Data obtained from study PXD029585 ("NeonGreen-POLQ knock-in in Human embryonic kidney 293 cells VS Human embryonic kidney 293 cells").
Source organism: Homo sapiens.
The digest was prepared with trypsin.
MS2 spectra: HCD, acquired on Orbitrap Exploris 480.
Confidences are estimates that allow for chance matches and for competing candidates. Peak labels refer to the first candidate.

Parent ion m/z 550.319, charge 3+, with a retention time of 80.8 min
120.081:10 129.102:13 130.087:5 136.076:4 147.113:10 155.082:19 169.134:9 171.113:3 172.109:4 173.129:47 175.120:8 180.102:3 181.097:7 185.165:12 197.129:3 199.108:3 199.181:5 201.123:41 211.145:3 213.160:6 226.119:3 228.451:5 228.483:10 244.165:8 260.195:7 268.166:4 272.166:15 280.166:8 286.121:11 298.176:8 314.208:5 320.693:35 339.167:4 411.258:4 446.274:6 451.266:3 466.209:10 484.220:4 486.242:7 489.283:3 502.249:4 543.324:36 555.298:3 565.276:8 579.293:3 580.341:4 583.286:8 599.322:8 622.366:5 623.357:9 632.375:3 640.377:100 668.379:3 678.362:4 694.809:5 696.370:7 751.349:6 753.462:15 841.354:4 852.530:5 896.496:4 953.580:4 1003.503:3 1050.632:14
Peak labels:
175.120 y1 +R
446.274 y4 +GLT
543.324 y5 +P
272.166 y5++
640.377 y6 +P
320.693 y6++
753.462 y7 +I
852.530 y8 +V
953.580 y9 +T
1050.632 y10 +P
668.379 y13++ +PGM
201.123 b2 +TV
314.208 b3 +I
411.258 b4 +P
599.322 b6 +GM
696.370 b7 +P
896.496 b9 +TV
622.366 y6-H2O
623.357 y6-NH3
678.362 b7-H2O
173.129 a2
155.082 int PG
171.113 int GL
181.097 int PT-H2O
185.165 int VI-CO
199.108 int PT
211.145 int IP
213.160 int VI
268.166 int IPG
280.166 int PTV-H2O
286.121 int PGM
298.176 int PTV
484.220 int PGMPT
Leading candidate: TVIPGMPTVIPPGLTR 99%
PTMs: none
Molecular formula: C75H129N19O20S
Calculated mass: 1647.9382 Da
Intensity explained: 72%
Bond coverage: 11 of 15
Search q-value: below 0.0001
Protein match: Splicing factor 1 (SF1, Q15637)